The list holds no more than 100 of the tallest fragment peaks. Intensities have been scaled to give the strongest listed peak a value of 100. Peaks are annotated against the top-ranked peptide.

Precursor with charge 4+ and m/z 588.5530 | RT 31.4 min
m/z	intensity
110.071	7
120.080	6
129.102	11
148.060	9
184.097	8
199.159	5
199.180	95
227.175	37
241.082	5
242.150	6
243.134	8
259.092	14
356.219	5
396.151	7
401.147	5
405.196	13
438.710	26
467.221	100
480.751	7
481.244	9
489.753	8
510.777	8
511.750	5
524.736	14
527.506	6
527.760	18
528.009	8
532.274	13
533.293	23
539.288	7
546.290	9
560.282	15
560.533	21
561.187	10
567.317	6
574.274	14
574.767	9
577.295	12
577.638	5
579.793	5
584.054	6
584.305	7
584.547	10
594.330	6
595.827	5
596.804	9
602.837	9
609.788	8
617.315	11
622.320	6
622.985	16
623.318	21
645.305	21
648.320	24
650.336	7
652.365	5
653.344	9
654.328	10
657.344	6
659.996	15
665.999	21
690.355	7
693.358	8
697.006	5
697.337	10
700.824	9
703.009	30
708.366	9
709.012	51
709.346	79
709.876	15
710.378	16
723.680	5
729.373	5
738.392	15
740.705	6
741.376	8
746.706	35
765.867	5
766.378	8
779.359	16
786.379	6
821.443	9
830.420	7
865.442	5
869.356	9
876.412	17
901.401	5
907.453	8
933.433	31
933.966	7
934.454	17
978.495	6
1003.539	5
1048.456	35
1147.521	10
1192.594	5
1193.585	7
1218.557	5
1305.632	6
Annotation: 467.22 (y8^2+); 199.18 (a2); 709.35 (y13^2+); 709.01 (y19^3+); 227.18 (b2); 1048.46 (y9); 746.71 (y20^3+); 933.43 (y8); 438.71 (y7^2+); 648.32 (y5); 533.29 (y4); 560.53 (y20^4+ isotope); 623.32 (y17^3+ isotope); 645.31 (y12^2+); 666.00 (y18^3+); 876.41 (y7); 779.36 (y6); 710.38 (b13^2+ isotope); 622.99 (y17^3+); 709.88 (b13^2+); 738.39 (b14^2+); 560.28 (y20^4+); 259.09 (y2-H2O); 574.27 (y10^2+); 524.74 (y9^2+); 405.20 (y3); 577.30 (y16^3+); 1147.52 (y10); 148.06 (y1); 821.44 (b7); 602.84 (b11^2+); 700.82 (y13-NH3^2+); 693.36 (b6); 609.79 (y11^2+); 243.13 (internal-LE); 584.31 (p-NH3^4+); 396.15 (internal-EEH); 110.07 (immonium H); 933.97 (y17^2+); 567.32 (b10^2+); 242.15 (internal-LQ); 594.33 (b11-NH3^2+); 622.32 (b5); 584.05 (p-H2O^4+); 1218.56 (y11); 865.44 (y16^2+); 765.87 (y14^2+); 652.37 (b12^2+); 356.22 (b3); 401.15 (internal-DGPM)
Match: LLEEHAKLQAAVDGPMDKKEE, probability 99%
Elemental formula: C101H167N27O35S
Calculated monoisotopic mass: 2350.1839 Da
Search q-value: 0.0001
Protein: B-cell receptor-associated protein 31 (BCAP31, P51572)
Protein positions: 226-246
Neutral mass: 2350.183 Da
Residues the ladder does not order: K19-E20

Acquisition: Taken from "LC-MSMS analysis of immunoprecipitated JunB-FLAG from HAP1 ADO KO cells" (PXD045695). Sample source (organism): Homo sapiens. Experimental condition: strain: HAP1; material: cells; genotype: ADO knockout, transfected with JUNB-FLAG plasmid; health: chronic myelogenous leukemia derived cell line; treatment: non-targeting control siRNA; dose: 25 nM siRNA; medium: IMDM; extract: JUNB-FLAG immunoprecipitation (Flag-Trap), Arg-C digest. Fragmentation by HCD; spectra measured on Orbitrap Eclipse.